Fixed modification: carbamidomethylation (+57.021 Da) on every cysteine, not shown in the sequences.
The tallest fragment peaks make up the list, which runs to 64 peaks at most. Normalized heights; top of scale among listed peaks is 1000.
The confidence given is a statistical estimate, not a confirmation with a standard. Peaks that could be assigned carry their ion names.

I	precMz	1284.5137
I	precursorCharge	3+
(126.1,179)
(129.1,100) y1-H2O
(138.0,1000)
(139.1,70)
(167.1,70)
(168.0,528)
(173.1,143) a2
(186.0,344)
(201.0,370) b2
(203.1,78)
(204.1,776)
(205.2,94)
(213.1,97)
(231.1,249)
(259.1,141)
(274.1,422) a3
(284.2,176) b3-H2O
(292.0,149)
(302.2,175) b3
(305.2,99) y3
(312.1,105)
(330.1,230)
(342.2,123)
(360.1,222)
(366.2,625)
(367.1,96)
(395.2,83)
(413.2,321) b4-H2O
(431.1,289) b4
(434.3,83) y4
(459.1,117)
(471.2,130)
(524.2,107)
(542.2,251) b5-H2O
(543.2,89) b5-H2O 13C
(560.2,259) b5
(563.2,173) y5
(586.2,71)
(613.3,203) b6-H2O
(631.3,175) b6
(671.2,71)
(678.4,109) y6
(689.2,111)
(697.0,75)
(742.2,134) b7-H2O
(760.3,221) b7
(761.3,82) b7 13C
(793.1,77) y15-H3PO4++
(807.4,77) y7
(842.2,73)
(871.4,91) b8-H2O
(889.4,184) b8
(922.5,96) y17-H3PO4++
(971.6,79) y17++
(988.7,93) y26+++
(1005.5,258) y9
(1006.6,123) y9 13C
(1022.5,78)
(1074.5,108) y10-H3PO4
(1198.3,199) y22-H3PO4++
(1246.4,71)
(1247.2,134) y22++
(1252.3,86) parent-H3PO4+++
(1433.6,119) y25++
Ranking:
1. AETEEAEEPEEDGEEHVCVSASKHS[Phospho]PTEDEESAK: 0.85
2. AETEEAEEPEEDGEEHVCVSAS[Phospho]KHSPTEDEESAK: 0.10
Positional isomers that this scan does not fully resolve.
PTMs: phosphorylation on S25
Calculated monoisotopic mass: 3850.5160 Da
Precursor error: +0.8 ppm
Share of listed intensity explained: 48%
Organism: Homo sapiens
Stretches of unproven order: A1-E2, E10-D12, G13-V17, C18-S25, P26-T27, S32-K34

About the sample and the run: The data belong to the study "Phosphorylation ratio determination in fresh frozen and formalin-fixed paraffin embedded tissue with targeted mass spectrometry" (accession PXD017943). Source organism: Homo sapiens. Sample conditions: material: fresh frozen brain tissue; clinical group: normal brain. These spectra were measured on Orbitrap Fusion Lumos. Fragment m/z values are accurate only to about 0.5.